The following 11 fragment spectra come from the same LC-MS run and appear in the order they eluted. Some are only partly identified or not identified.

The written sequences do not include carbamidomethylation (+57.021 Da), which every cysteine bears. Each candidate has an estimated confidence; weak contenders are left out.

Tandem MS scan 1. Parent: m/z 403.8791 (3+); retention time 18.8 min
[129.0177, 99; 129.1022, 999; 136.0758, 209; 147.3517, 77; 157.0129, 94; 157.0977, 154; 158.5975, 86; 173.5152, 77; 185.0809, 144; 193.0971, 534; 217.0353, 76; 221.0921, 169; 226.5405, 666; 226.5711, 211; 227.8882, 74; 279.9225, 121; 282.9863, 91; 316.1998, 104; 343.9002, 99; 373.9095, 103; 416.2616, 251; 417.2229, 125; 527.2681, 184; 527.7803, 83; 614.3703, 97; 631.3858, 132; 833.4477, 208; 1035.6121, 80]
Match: GVGYSDSKGIAR
Estimated confidence: 90%
Bonds covered: 4 of 11; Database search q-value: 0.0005; Source protein: Ig-like domain-containing protein (SAMN02745226_01889, A0A1M7TDV6); Residues: 235-246; Residues the ladder does not order: G1-V2, G3-Y4, S5-D6, S7-K8, G9-R12
Annotated peaks:
129.1022	a2
136.0758	imm Y
157.0977	b2
193.0971	internal GY-CO
221.0921	internal GY
316.1998	y6++
416.2616	y4
417.2229	y8++
527.2681	y10++
614.3703	y6-NH3
631.3858	y6
833.4477	y8

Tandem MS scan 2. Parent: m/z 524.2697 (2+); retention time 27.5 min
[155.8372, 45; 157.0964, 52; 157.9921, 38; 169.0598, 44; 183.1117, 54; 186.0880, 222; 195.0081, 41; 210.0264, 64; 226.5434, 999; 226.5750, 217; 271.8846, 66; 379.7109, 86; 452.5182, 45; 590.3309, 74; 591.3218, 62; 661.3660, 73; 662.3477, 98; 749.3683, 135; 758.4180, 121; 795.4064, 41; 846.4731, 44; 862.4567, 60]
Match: ANLSETDLGK
Estimated confidence: 90%
Bonds covered: 3 of 9; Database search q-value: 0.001; Source protein: GLUG domain-containing protein (SAMN02745226_00307, A0A1M7RXU6); Residues: 90-99; Residues the ladder does not order: A1-N2, E5-K10
Annotated peaks:
169.0598	b2-NH3
186.0880	b2
662.3477	y6
749.3683	y7
862.4567	y8

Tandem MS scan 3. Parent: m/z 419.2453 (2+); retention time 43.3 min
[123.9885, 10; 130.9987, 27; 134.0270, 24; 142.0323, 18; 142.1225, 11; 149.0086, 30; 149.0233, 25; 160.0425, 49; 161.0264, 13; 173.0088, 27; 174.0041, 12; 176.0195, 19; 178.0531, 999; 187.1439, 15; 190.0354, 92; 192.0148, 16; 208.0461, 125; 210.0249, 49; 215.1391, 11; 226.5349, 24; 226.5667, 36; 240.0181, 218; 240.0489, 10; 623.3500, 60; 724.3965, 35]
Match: ITSLTFR
Estimated confidence: 90%
Bonds covered: 2 of 6; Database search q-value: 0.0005; Source protein: Fibronectin type-III domain-containing protein (SAMN02745226_00129, A0A1M7RTP7); Residues: 348-354; Residues the ladder does not order: S3-R7
Annotated peaks:
187.1439	a2
215.1391	b2
623.3500	y5
724.3965	y6

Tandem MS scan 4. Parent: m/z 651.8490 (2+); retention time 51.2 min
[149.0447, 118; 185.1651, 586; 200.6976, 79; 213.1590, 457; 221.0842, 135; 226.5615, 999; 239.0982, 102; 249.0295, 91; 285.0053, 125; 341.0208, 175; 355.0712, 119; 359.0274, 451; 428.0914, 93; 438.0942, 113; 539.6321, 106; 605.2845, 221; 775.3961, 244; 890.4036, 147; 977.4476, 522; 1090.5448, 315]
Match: VLLSDGIATEER
Estimated confidence: 90%
Bonds covered: 5 of 11; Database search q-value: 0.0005; Source protein: FlgD Ig-like domain-containing protein (SAMN02745226_00259, A0A1M7RWA9); Residues: 269-280; Residues the ladder does not order: V1-L2, G6-I7, A8-R12
Annotated peaks:
185.1651	a2
213.1590	b2
605.2845	y5
775.3961	y7
890.4036	y8
977.4476	y9
1090.5448	y10

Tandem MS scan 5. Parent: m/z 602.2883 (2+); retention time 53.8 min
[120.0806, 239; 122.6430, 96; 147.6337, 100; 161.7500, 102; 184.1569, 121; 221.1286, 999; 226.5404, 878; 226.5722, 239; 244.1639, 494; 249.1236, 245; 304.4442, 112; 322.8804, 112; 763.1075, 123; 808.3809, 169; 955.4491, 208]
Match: TFFTANYDPK
Estimated confidence: 90%
Bonds covered: 3 of 9; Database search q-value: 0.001; Source protein: Uncharacterized protein (SAMN02745226_01825, A0A1M7TCG4); Residues: 363-372; Residues the ladder does not order: T1-F2, T4-D8, P9-K10
Annotated peaks:
120.0806	imm F
221.1286	a2
244.1639	y2
249.1236	b2
808.3809	y7
955.4491	y8

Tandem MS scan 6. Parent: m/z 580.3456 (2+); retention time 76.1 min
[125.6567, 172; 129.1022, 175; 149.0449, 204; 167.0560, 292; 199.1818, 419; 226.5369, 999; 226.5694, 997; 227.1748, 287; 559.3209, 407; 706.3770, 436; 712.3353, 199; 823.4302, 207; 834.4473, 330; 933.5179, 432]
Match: LLVQFPLSSR
Estimated confidence: 90%
Bonds covered: 3 of 9; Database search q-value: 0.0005; Source protein: Outer membrane protein beta-barrel domain-containing protein (SAMN02745226_00430, A0A1M7S133); Residues: 178-187; Residues the ladder does not order: Q4-F5, P6-R10
Annotated peaks:
199.1818	a2
227.1748	b2
559.3209	y5
834.4473	y7
933.5179	y8

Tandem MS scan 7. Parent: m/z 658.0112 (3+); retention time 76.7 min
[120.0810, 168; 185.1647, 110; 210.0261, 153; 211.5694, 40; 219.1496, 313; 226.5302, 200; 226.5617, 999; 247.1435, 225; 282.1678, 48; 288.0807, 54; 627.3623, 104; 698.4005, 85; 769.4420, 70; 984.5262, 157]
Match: VFVIDGDEISQAAPHVFK
Estimated confidence: 90%
Bonds covered: 5 of 17; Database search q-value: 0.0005; Source protein: Iron complex transport system substrate-binding protein (SAMN02745226_00673, A0A1M7SAG2); Residues: 269-286; Residues the ladder does not order: V1-F2, V3-I9, S10-Q11, P14-K18
Annotated peaks:
120.0810	imm F
219.1496	a2
247.1435	b2
288.0807	internal DGD
627.3623	y5
698.4005	y6
769.4420	y7
984.5262	y9

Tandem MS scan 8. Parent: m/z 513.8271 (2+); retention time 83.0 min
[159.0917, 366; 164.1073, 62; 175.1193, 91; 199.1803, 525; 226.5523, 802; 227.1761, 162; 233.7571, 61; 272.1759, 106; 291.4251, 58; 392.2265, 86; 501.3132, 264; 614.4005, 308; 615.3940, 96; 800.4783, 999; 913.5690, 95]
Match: IIWLNIVR
Estimated confidence: 99%
Bonds covered: 5 of 7; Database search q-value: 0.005; Source protein: Ig-like domain-containing protein (SAMN02745226_01889, A0A1M7TDV6); Residues: 404-411; Residues the ladder does not order: N5-V7
Annotated peaks:
159.0917	imm W
175.1193	y1
199.1803	a2
227.1761	b2
392.2265	y6-NH3++
501.3132	y4
614.4005	y5
800.4783	y6
913.5690	y7

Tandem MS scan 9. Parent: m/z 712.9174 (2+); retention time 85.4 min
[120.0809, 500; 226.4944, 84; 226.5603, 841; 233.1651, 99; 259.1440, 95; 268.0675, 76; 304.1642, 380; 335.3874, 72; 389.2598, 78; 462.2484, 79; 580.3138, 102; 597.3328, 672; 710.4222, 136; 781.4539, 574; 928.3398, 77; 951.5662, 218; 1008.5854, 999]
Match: VGFIGGIAIPPVER
Estimated confidence: 90%
Bonds covered: 6 of 13; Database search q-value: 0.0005; Source protein: Nucleoside-binding protein (SAMN02745226_00224, A0A1M7RVM2); Residues: 150-163; Residues the ladder does not order: V1-F3, G6-I7, P10-R14
Annotated peaks:
120.0809	imm F
304.1642	b3
580.3138	y5-NH3
597.3328	y5
710.4222	y6
781.4539	y7
951.5662	y9
1008.5854	y10

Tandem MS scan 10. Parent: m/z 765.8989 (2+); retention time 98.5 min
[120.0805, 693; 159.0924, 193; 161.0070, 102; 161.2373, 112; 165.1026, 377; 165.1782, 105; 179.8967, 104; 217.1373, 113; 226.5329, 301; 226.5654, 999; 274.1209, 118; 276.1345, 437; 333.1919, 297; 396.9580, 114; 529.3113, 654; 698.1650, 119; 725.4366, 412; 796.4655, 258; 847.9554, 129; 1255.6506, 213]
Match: FQWSWAPVPVWK
Estimated confidence: 90%
Bonds covered: 5 of 11; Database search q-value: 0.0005; Source protein: Carbohydrate ABC transporter substrate-binding protein, CUT1 family (SAMN02745226_01350, A0A1M7SYG6); Residues: 278-289; Residues the ladder does not order: F1-Q2, W3-W5, P7-V8, P9-V10, W11-K12
Annotated peaks:
120.0805	imm F
159.0924	imm W
276.1345	b2
333.1919	y2
529.3113	y4
725.4366	y6
796.4655	y7
1255.6506	y10

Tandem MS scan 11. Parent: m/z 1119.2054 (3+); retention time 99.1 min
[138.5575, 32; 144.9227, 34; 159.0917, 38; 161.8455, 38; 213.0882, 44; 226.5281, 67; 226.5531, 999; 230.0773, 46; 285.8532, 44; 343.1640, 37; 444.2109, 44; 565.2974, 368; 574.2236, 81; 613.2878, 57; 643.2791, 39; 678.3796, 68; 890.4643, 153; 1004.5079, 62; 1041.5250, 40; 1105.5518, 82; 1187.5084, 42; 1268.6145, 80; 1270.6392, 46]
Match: WSDGQPLTADDVVFTLNDIYTNPDIPSSFK
Estimated confidence: 60%
Annotated peaks:
159.0917	imm W
444.2109	internal TLND
565.2974	y5
574.2236	b5
678.3796	y6
890.4643	y8
1004.5079	y9
1105.5518	y10
1268.6145	y11

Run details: The sample originates from Fervidobacterium gondwanense DSM 13020. The sample: strain: DSM 13020; genome: CP126501. Enzyme used for proteolysis: trypsin. Tandem mass spectra were obtained on Orbitrap Exploris 480.